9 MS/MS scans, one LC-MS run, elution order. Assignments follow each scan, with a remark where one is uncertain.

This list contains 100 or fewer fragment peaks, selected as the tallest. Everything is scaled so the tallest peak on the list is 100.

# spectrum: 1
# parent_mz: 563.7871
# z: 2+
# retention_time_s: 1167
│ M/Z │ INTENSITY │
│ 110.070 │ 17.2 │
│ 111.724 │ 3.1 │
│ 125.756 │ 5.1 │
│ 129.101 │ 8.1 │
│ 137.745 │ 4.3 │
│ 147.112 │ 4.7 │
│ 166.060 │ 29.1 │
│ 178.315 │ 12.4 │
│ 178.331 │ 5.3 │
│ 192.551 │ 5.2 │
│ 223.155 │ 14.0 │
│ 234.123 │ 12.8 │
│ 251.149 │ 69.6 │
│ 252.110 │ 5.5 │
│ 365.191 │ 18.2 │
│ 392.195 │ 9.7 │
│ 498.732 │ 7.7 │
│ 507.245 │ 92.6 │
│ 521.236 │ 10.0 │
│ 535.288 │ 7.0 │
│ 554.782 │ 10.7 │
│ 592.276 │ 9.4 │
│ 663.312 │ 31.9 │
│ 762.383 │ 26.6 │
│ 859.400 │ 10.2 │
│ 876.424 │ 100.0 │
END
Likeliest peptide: IHNVAAENMK
Chance of being right: 99%
Mass error: -0.4 ppm | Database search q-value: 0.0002 | Organism: Rhodotorula toruloides
What each peak is:
  110.070 immonium H
  129.101 y1-H2O
  147.112 y1
  223.155 a2
  251.149 b2
  252.110 int. HN
  365.191 b3
  392.195 y3
  498.732 y9-NH3^2+
  507.245 y9^2+
  521.236 y4
  554.782 p-H2O^2+
  592.276 y5
  663.312 y6
  762.383 y7
  859.400 y8-NH3
  876.424 y8

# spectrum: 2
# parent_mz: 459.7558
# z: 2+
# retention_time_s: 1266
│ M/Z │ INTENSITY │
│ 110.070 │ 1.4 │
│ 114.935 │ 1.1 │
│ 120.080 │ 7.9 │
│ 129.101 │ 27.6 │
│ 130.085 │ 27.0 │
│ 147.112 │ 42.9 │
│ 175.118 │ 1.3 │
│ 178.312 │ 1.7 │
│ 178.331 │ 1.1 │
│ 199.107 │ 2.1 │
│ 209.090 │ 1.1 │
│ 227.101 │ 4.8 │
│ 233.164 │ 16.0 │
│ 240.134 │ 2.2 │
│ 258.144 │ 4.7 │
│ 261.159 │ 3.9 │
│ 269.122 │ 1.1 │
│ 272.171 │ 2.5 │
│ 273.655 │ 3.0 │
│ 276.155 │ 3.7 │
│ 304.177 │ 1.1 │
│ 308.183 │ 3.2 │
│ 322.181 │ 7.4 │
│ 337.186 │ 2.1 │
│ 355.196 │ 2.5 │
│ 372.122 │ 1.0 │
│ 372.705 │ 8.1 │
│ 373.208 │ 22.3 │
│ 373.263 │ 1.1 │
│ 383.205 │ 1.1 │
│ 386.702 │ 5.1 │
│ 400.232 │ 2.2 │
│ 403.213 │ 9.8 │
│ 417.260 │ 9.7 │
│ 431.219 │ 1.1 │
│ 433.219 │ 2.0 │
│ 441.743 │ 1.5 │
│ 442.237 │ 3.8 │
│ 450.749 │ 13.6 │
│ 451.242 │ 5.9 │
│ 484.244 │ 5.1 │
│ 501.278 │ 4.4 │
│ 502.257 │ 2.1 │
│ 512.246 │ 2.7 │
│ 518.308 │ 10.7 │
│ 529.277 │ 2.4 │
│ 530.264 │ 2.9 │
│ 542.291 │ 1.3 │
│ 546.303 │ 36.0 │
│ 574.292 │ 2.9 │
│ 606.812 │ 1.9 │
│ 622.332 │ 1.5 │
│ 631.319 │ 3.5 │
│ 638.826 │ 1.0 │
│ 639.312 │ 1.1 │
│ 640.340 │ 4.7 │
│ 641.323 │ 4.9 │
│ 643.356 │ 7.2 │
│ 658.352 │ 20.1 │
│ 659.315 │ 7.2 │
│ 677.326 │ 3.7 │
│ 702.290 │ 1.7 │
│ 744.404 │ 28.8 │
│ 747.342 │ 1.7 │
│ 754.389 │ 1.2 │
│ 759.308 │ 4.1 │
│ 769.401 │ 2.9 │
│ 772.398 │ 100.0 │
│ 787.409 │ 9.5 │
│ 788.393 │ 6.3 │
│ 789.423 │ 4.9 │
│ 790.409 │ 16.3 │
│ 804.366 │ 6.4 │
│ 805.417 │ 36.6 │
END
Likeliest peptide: LFREPEK
Chance of being right: 50%
Alternative assignments: IFREPEK (confidence 50%)
Mass alone cannot separate the I and L versions.
What each peak is, assuming the first:
  120.080 immonium F
  129.101 y1-H2O
  130.085 y1-NH3
  147.112 y1
  199.107 int. EP-CO
  209.090 int. EP-H2O
  227.101 int. EP
  233.164 a2
  258.144 y2-H2O
  261.159 b2
  273.655 b4^2+
  276.155 y2
  304.177 int. FR
  322.181 b5^2+
  355.196 y3-H2O
  373.208 y3
  383.205 int. REP
  386.702 b6^2+
  400.232 b3-NH3
  403.213 y6^2+
  417.260 b3
  433.219 int. FRE
  450.749 p-H2O^2+
  451.242 p-NH3^2+
  484.244 y4-H2O
  512.246 int. REPE
  518.308 a4
  529.277 b4-NH3
  546.303 b4
  640.340 y5-H2O
  641.323 y5-NH3
  643.356 b5
  658.352 y5
  744.404 a6
  754.389 b6-H2O
  772.398 b6
  787.409 y6-H2O
  788.393 y6-NH3
  805.417 y6

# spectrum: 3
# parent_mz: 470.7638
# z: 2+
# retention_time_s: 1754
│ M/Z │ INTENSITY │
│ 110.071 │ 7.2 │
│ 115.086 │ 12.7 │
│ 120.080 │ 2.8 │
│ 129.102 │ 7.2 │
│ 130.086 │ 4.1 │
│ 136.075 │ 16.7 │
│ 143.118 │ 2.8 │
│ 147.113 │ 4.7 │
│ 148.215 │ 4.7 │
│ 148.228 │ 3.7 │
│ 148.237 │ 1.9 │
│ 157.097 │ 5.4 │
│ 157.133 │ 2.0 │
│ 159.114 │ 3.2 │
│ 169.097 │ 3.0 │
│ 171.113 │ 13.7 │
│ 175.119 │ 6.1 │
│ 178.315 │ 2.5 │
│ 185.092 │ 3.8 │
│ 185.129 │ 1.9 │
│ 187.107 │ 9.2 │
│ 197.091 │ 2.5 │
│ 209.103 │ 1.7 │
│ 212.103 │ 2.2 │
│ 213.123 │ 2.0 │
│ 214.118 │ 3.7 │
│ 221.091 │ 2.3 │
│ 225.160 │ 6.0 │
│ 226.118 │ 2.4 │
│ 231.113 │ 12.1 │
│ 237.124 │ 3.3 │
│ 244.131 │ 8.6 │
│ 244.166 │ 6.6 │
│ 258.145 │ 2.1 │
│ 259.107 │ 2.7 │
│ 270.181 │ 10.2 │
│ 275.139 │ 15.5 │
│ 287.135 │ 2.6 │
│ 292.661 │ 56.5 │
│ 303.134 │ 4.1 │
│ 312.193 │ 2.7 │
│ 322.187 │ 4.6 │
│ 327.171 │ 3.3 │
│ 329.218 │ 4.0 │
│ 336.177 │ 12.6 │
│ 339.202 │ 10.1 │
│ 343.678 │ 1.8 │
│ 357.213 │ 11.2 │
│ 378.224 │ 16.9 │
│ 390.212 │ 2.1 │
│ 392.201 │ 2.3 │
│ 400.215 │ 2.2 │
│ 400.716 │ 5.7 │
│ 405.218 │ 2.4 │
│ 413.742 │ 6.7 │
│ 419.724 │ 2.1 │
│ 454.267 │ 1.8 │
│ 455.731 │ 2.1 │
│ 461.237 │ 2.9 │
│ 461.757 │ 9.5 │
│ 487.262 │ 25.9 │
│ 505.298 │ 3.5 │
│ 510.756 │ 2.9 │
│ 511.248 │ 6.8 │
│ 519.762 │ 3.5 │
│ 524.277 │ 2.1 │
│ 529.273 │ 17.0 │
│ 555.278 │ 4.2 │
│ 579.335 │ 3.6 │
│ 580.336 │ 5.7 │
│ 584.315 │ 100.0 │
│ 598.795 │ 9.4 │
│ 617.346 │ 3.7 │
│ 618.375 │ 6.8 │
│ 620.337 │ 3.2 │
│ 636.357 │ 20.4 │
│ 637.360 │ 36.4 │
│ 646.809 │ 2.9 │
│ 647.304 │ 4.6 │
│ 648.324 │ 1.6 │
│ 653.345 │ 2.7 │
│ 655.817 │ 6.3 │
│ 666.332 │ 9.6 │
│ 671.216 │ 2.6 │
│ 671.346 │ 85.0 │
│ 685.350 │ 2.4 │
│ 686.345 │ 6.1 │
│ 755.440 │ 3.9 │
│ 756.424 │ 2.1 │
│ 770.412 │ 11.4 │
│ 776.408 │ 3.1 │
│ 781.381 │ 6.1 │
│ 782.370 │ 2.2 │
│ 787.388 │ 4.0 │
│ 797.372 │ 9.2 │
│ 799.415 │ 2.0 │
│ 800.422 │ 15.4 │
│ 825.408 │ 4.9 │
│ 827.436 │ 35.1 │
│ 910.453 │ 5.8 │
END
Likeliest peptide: LGVSPPSQR
Chance of being right: 99%
Mass error: -0.8 ppm | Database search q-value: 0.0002 | Organism: Rhodotorula toruloides
What each peak is:
  129.102 int. GV-CO
  143.118 a2
  157.097 int. GV
  159.114 int. VS-CO
  169.097 int. VS-H2O
  171.113 b2
  175.119 y1
  185.092 int. SP
  187.107 int. VS
  226.118 int. GVS-H2O
  244.131 int. GVS
  270.181 b3
  292.661 y5^2+
  327.171 y6-H2O^2+
  329.218 a4
  336.177 y6^2+
  339.202 b4-H2O
  357.213 b4
  390.212 y3
  405.218 y8-H2O^2+
  454.267 b5
  461.757 p-H2O^2+
  487.262 y4
  584.315 y5
  620.337 b7-H2O
  671.346 y6
  770.412 y7
  827.436 y8
Likely co-fragmented peptide: VNSAQLMHPQER [z=3] - b2 214.118, y4 529.273, y5 666.332, y6 797.372, y7 910.453

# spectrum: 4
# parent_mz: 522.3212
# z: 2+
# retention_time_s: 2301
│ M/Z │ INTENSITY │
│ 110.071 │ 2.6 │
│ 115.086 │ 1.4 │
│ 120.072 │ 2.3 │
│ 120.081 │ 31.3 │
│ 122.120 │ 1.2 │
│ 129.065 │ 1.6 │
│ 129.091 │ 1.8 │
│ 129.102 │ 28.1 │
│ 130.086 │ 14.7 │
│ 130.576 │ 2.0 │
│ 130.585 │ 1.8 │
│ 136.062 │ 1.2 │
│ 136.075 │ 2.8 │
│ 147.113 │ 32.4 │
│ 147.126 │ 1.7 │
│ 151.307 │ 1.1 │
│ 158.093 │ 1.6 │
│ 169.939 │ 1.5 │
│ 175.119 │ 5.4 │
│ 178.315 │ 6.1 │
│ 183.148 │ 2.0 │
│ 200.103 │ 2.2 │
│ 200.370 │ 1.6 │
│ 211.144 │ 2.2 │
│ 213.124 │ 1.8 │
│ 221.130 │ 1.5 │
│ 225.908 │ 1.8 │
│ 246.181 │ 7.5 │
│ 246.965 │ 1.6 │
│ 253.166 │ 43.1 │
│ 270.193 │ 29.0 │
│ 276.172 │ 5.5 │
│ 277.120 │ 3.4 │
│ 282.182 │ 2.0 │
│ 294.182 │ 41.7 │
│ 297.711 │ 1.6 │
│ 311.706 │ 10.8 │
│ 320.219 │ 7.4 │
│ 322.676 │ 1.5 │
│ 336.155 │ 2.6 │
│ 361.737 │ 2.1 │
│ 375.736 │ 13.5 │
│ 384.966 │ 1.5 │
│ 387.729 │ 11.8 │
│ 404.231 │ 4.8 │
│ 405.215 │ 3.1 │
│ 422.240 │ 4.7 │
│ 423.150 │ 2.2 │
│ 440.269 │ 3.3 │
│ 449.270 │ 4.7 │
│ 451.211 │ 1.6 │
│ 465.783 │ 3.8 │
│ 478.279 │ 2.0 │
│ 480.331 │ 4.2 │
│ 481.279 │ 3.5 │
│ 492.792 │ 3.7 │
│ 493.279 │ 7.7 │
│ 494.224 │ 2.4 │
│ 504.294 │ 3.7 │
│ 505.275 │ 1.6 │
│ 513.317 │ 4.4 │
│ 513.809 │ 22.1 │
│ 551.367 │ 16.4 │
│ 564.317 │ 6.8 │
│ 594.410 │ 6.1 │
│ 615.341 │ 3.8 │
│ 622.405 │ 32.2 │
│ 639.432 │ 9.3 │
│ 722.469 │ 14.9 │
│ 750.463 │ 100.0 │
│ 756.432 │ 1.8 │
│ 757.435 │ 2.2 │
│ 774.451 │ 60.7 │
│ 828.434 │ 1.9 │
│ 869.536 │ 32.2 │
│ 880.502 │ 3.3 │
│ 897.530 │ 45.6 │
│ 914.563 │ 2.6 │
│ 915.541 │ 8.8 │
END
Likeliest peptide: LRPLAAQFK
Chance of being right: 99%
Mass error: -0.9 ppm | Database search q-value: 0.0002
What each peak is:
  120.081 immonium F
  129.102 y1-H2O
  130.086 y1-NH3
  147.113 y1
  183.148 int. PL-CO
  200.103 int. AQ
  211.144 int. PL
  253.166 b2-NH3
  270.193 b2
  276.172 y2-H2O
  282.182 int. PLA
  294.182 y2
  311.706 b6^2+
  375.736 b7^2+
  387.729 y7^2+
  404.231 y3-H2O
  405.215 y3-NH3
  422.240 y3
  440.269 b8-H2O^2+
  449.270 b8^2+
  465.783 y8^2+
  480.331 b4
  481.279 int. PLAAQ
  493.279 y4
  513.317 p-H2O^2+
  513.809 p-NH3^2+
  551.367 b5
  564.317 y5
  594.410 a6
  622.405 b6
  722.469 a7
  750.463 b7
  774.451 y7
  869.536 a8
  880.502 b8-NH3
  897.530 b8

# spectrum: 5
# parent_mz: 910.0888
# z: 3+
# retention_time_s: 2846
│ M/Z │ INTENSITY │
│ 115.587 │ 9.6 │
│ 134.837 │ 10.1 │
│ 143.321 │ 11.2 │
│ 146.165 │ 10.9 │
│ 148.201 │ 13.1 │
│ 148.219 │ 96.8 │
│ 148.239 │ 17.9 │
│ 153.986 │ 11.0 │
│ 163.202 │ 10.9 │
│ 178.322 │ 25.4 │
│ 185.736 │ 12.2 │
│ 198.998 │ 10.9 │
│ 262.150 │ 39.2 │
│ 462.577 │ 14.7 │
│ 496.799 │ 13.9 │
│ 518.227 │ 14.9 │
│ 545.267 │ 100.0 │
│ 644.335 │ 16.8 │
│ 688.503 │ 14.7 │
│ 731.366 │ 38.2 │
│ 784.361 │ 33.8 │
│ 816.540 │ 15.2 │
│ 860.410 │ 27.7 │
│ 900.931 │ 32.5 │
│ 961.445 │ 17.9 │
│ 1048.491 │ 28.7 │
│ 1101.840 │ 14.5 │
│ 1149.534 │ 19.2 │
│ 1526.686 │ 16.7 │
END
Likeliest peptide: IDISNTTNQSSPGYTTSTESVPADSR
Chance of being right: 90%
Mass error: -0.9 ppm | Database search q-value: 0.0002
What each peak is:
  262.150 y2
  545.267 y5
  731.366 y7
  784.361 y15^2+
  860.410 y8
  961.445 y9
  1048.491 y10
  1149.534 y11

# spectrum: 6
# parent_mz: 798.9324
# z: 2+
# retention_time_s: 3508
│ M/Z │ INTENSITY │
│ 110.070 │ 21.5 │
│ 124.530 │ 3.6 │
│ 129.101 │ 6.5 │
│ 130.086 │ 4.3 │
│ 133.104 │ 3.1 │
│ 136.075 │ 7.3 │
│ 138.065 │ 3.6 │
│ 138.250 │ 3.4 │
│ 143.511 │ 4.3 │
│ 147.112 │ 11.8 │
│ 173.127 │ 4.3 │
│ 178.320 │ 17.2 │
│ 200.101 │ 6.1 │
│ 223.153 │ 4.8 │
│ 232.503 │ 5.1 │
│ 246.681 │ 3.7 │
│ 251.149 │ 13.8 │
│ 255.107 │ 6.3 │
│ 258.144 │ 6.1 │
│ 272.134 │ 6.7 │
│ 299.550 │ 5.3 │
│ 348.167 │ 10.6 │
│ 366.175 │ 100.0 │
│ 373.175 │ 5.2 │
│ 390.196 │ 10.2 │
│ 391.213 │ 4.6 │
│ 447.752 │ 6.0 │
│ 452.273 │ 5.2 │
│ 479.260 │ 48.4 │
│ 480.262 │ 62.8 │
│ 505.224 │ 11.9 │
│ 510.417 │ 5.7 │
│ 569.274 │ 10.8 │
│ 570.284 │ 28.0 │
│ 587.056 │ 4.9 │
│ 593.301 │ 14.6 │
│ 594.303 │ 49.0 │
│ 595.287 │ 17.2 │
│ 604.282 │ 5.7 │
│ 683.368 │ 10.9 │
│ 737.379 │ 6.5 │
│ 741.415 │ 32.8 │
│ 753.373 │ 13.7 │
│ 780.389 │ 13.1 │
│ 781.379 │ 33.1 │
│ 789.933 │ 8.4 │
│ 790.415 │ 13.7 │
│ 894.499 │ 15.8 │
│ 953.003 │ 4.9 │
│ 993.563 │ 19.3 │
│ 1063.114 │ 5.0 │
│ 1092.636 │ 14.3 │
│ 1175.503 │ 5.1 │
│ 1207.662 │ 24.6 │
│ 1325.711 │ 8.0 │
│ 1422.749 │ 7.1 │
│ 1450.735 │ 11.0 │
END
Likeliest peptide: DRPEAIVLVVDNEK
Chance of being right: 99%
Mass error: -1.0 ppm | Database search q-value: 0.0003
What each peak is:
  129.101 y1-H2O
  130.086 y1-NH3
  147.112 y1
  255.107 b2-NH3
  258.144 y2-H2O
  272.134 b2
  373.175 y3-NH3
  390.196 y3
  391.213 b7^2+
  447.752 b8^2+
  505.224 y4
  569.274 b5
  604.282 y5
  741.415 y13^2+
  789.933 p-H2O^2+
  790.415 p-NH3^2+
  894.499 b8
  993.563 b9
  1092.636 b10
  1207.662 b11
  1325.711 y12
  1422.749 a13
  1450.735 b13

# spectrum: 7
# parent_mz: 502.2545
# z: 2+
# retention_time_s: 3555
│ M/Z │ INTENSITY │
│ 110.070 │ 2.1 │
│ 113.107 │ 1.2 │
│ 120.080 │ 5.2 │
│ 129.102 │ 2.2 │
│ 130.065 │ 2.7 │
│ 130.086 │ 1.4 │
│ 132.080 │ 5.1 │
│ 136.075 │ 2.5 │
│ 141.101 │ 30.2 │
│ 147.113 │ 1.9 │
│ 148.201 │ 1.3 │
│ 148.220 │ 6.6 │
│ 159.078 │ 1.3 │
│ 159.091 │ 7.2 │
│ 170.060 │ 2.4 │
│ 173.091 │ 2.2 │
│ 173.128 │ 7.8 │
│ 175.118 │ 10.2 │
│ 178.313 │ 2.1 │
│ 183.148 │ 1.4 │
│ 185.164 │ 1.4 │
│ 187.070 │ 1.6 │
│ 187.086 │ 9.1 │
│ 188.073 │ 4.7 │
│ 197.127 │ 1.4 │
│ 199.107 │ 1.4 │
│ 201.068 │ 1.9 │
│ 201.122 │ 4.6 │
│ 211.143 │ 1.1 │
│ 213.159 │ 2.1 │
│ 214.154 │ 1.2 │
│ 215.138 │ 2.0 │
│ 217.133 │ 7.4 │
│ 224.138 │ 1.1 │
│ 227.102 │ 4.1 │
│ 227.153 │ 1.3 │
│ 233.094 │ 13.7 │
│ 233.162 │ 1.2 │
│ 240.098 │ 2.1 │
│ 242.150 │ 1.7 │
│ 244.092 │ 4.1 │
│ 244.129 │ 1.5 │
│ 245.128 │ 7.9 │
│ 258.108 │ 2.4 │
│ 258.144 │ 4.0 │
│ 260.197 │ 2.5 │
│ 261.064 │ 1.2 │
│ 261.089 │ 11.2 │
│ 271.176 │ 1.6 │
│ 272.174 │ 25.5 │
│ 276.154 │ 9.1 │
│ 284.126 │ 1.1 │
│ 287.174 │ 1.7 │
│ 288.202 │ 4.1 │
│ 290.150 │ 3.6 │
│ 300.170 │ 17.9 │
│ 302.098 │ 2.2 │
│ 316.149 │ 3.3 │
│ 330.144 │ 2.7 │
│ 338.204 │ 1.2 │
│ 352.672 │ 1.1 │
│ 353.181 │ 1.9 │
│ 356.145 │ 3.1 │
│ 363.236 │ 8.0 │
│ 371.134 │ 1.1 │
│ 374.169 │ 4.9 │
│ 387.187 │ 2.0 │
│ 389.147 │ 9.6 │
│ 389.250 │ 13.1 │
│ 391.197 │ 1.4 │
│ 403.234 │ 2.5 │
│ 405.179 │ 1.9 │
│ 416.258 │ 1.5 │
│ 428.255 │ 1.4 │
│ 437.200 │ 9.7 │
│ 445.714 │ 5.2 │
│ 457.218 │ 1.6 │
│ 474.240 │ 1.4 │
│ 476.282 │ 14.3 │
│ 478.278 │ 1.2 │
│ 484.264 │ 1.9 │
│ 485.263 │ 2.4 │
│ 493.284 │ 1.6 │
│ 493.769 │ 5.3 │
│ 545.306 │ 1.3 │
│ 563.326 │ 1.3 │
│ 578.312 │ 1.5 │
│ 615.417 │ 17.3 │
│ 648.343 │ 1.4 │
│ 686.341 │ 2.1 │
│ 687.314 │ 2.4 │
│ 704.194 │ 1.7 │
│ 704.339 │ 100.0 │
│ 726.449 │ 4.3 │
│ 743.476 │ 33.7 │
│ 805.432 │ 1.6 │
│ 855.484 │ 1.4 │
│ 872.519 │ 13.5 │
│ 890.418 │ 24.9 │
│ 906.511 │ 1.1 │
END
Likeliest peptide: LWC(+125.05)STLR
Chance of being right: 99%
Mass error: -1.2 ppm | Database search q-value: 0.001
What each peak is:
  159.091 immonium W
  175.118 y1
  197.127 int. TL-H2O
  215.138 int. TL
  271.176 y2-NH3
  272.174 a2
  288.202 y2
  300.170 b2
  352.672 y5^2+
  389.250 y3
  437.200 y6-NH3^2+
  445.714 y6^2+
  476.282 y4
  687.314 y5-NH3
  704.339 y5
  890.418 y6
Likely co-fragmented peptide: MEQLLTLR [z=2] - b2 261.089, b3 389.147, y5 615.417, y6 743.476, y7 872.519

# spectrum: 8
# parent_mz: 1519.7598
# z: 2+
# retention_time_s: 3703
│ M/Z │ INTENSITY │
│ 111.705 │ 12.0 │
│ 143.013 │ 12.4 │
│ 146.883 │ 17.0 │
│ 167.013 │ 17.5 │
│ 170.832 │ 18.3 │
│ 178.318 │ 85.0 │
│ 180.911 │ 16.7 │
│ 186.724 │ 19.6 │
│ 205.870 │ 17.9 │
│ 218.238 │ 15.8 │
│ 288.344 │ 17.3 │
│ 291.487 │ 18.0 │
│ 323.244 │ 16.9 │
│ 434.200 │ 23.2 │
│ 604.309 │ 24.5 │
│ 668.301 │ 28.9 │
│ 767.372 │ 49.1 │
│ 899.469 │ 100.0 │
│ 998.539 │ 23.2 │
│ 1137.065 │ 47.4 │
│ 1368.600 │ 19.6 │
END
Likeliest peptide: YAAAGYAVPAVPQQQQAYYVPQAQQATR
Chance of being right: 60%
What each peak is:
  434.200 b5
  668.301 b7
  767.372 b8
  899.469 y8
  998.539 y9

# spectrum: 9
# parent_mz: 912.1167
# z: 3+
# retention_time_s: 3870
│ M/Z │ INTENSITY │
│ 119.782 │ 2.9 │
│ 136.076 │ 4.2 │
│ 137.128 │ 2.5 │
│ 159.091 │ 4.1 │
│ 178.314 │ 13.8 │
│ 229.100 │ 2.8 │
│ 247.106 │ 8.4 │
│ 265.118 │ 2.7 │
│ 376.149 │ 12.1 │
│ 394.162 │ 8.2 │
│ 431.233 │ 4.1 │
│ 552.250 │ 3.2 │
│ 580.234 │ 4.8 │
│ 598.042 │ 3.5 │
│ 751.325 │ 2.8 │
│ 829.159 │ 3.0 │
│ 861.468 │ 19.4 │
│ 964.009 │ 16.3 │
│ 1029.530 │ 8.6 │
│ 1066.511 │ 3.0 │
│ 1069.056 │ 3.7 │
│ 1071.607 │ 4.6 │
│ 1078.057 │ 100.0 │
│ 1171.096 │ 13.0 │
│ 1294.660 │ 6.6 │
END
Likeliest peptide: YTEWPMPERPSTSTPLPVASTSATK
Chance of being right: 90%
Mass error: -1.4 ppm | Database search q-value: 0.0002 | Organism: Rhodotorula toruloides
What each peak is:
  136.076 immonium Y
  159.091 immonium W
  229.100 int. PM
  247.106 b2-H2O
  265.118 b2
  376.149 b3-H2O
  394.162 b3
  431.233 y9^2+
  861.468 y9
  964.009 y19^2+
  1029.530 y20^2+
  1069.056 y21-H2O^2+
  1071.607 y11
  1078.057 y21^2+
  1171.096 y22^2+

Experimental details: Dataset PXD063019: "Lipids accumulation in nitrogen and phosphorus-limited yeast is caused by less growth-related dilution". Species listed for the study: Yarrowia lipolytica and Rhodotorula toruloides. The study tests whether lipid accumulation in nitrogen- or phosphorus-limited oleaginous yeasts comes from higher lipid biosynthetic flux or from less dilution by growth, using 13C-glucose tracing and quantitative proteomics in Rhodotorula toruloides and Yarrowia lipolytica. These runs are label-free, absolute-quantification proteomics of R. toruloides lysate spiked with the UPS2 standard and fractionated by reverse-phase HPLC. Recorded for this sample: strain: IFO0880; material: cells; method: label-free data-dependent acquisition, Orbitrap Fusion Lumos. Proteins were proteolysed with trypsin. For these spectra the fragmentation method was HCD.